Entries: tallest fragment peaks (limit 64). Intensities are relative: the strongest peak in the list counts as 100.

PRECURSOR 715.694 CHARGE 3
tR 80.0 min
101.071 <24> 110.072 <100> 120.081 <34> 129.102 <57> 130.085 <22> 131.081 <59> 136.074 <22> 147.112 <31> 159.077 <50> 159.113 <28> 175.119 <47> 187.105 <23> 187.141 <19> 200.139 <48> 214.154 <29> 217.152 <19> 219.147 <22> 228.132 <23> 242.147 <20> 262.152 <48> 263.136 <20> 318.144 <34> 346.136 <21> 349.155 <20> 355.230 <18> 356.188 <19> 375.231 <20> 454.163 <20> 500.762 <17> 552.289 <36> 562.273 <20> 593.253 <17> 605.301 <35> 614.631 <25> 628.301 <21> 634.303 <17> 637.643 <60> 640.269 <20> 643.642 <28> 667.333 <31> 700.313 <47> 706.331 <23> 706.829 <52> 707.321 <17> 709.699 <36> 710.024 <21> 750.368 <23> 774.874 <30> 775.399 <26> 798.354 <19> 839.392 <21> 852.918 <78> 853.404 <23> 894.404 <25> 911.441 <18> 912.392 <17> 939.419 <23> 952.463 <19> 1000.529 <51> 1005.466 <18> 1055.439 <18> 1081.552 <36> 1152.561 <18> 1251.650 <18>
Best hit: SASSLNHTILAGVHSNDHSVV
Est. probability: 90%
Modifications: none | Formula: C90H145N29O32 | Calculated monoisotopic mass: 2144.0610 Da | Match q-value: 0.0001 | Protein's organism: Mus musculus | Measured neutral mass: 2144.060 Da | Order not shown by the fragments: S1-A2, S3-T8, L10-V13, H14-D17, H18-S19
Ion assignments:
immonium H	110.072
b17^2	852.918
a2	131.081
b2	159.077
parent-H2O^3	709.699
y8	894.404
int. AGV	228.132
parent-NH3^3	710.024
int. LAG	242.147
int. HSND	454.163
y2	217.152
b8	798.354
b9	911.441
int. ILAG	355.230
b13	1251.650

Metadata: The sample under study is from Mus musculus. Conditions of this sample: genotype: wild type; material: spleen; extract: integral membrane fraction (carbonate-extracted); time: adult. Enzyme: trypsin.